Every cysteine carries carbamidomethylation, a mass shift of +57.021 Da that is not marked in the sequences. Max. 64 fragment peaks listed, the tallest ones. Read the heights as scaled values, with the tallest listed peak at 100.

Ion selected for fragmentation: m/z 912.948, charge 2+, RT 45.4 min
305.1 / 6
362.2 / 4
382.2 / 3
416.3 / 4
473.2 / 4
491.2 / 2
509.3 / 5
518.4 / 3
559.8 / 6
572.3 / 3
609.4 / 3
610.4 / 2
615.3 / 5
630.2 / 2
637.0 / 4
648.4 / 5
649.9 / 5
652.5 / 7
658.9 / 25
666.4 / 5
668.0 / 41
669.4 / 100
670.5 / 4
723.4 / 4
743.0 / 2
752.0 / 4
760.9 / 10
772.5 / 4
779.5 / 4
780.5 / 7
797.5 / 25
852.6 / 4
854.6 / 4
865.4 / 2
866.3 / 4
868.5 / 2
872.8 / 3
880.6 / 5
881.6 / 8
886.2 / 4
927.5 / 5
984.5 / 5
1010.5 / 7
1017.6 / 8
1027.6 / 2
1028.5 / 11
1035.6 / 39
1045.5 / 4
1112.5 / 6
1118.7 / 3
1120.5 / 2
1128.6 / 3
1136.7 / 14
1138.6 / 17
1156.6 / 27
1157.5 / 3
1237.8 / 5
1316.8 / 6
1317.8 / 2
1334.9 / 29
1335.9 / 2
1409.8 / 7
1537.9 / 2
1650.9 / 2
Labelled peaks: 669.4 y6+, 668.0 y12++, 1035.6 y9+, 1334.9 y12+, 1156.6 b10+, 797.5 y7+, 658.9 y12-H2O++, 1138.6 b10-H2O+, 1136.7 y10+, 1028.5 b9+, 1017.6 y9-H2O+, 881.6 y8-NH3+, 1010.5 b9-H2O+, 780.5 y7-NH3+, 652.5 y6-NH3+, 1409.8 b13+, 1316.8 y12-H2O+, 305.1 b2+, 880.6 y8-H2O+, 1237.8 y11+, 927.5 b8+, 362.2 b3+, 416.3 y3+, 473.2 b4-H2O+, 670.5 y6+ isotope, 772.5 b7-H2O+, 779.5 y7-H2O+, 572.3 y5+, 518.4 y9++, 1128.6 a10+, 1118.7 y10-H2O+, 1157.5 b10+ isotope, 1650.9 b15+, 1335.9 y12+ isotope, 491.2 b4+
What it could be:
- [+27.9949]-FEGEPTTHTQPGVQLR (medium, 75%)

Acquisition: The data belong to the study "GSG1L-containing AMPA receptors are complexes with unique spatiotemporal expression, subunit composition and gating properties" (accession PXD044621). Sample origin: Rattus norvegicus. The sample: material: brain membranes; extract: affinity purified protein complexes, in-gel tryptic digest. Cleavage enzyme: trypsin. For these measurements the instrument was LTQ Orbitrap Elite. Fragments were measured at unit resolution, so match them within 0.5 m/z.